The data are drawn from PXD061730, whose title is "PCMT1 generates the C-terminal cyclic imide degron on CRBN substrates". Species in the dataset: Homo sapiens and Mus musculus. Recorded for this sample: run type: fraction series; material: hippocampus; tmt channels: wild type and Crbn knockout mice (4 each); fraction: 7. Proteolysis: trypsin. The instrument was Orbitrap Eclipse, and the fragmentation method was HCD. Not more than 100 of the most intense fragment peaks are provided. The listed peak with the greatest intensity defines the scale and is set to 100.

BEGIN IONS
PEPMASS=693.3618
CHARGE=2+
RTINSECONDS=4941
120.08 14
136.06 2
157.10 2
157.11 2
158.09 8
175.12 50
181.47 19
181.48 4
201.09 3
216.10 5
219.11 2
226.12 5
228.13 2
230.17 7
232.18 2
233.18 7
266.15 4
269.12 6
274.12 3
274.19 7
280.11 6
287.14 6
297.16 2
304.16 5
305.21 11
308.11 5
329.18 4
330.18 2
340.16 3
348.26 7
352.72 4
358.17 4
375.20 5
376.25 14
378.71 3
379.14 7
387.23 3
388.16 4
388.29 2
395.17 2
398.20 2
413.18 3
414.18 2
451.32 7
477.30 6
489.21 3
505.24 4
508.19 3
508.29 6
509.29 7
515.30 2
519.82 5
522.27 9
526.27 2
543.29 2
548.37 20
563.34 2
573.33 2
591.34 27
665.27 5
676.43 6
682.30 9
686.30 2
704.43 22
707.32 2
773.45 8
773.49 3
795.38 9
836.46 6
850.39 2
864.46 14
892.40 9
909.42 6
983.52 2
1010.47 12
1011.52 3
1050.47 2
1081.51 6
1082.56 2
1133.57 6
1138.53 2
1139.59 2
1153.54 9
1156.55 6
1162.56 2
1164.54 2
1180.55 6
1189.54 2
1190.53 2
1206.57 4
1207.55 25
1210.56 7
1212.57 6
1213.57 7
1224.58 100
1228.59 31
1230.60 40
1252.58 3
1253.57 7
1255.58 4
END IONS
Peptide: (+304.21)-ATNLC(+57.02)FAER - 0.99
Molecular formula: C53[13C]7H97N15[15N]2O18S | Calculated mass: 1384.7094 Da | Cleavages seen: 8 of 8 | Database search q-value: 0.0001 | Neutral mass: 1384.709 Da
Explained peaks: y1 at 175.12, y2 at 304.16, y3 at 375.20, y4 at 522.27, y5 at 682.30, y6 at 795.38, y7 at 909.42, y8 at 1010.47, b1 at 376.25, b2 at 477.30, b3 at 591.34, b4 at 704.43, b5 at 864.46, b6 at 1011.52, b7 at 1082.56, y1-18 at 157.11, y1-17 at 158.09, y2-17 at 287.14, y3-17 at 358.17, y4-17 at 505.24, y5-17 at 665.27, y7-17 at 892.40, b3-18 at 573.33, a1 at 348.26, a3 at 563.34, a4 at 676.43, a5 at 836.46, a6 at 983.52, internal TNL at 329.18, internal C(+57.02)FA at 379.14, internal NLC(+57.02) at 388.16, internal TNLC(+57.02) at 489.21, internal C(+57.02)FAE at 508.19, F immonium at 120.08, tag ion at 305.21